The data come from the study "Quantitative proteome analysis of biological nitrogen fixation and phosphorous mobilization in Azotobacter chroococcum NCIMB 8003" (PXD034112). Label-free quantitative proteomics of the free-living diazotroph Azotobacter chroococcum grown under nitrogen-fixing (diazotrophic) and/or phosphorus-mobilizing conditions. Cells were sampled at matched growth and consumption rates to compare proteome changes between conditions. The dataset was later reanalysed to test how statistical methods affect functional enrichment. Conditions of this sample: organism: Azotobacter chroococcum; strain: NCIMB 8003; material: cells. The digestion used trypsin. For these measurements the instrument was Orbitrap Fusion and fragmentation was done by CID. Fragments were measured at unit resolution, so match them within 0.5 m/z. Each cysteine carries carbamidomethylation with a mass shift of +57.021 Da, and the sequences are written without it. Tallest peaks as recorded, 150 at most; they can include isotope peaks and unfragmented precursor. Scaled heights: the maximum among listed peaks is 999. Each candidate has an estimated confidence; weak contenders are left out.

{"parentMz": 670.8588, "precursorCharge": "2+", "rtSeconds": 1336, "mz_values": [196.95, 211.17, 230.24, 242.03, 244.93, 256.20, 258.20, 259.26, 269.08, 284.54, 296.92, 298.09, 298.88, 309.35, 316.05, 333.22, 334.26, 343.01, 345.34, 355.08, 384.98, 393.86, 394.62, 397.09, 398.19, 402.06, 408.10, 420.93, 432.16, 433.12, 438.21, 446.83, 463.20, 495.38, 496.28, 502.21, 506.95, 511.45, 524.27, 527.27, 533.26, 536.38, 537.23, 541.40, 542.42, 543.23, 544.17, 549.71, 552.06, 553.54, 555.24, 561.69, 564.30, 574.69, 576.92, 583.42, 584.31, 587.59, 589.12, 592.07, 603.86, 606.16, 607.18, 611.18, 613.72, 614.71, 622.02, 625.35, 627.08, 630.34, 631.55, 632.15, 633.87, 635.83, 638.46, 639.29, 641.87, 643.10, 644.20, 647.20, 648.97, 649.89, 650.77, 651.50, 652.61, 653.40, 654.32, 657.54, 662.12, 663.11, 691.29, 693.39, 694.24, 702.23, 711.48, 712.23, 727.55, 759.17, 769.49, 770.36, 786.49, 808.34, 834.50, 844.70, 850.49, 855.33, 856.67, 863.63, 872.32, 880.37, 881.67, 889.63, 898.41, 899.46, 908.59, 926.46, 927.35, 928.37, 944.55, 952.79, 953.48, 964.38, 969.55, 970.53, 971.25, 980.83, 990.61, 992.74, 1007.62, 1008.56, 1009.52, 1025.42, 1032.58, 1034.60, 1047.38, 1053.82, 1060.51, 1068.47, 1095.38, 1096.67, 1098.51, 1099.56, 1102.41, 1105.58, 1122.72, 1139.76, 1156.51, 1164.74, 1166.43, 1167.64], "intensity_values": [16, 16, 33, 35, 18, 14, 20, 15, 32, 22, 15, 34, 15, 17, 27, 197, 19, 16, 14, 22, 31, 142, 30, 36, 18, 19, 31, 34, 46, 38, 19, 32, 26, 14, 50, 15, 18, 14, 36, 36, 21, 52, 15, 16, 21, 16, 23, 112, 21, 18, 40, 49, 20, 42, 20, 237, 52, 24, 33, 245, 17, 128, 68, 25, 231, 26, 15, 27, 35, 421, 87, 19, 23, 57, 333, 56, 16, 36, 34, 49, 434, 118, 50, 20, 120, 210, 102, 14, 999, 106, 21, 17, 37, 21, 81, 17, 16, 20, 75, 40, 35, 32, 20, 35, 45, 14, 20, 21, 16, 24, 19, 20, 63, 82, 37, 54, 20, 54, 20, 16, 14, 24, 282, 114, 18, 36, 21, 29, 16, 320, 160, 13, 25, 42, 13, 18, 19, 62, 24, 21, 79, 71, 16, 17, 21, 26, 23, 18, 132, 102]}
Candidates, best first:
#1 GTPVAERPAESAR (99%)
Calculated mass: 1339.6844 Da
Explained intensity: 34%
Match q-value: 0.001
Observed mass: 1339.703 Da
Order not shown by the fragments: G1-T2, P3-E6, A9-E10, S11-R13
Identified fragments:
y3: 333.22
y7 2+: 393.86
y5: 533.26
b6: 555.24
y11 2+: 592.07
y6: 630.34
precursor-H2O 2+: 662.12
b7: 711.48
y7: 786.49
y9-NH3: 969.55
y9-NH3 13C: 970.53
b10-H2O: 990.61
b10: 1008.56
b10 13C: 1009.52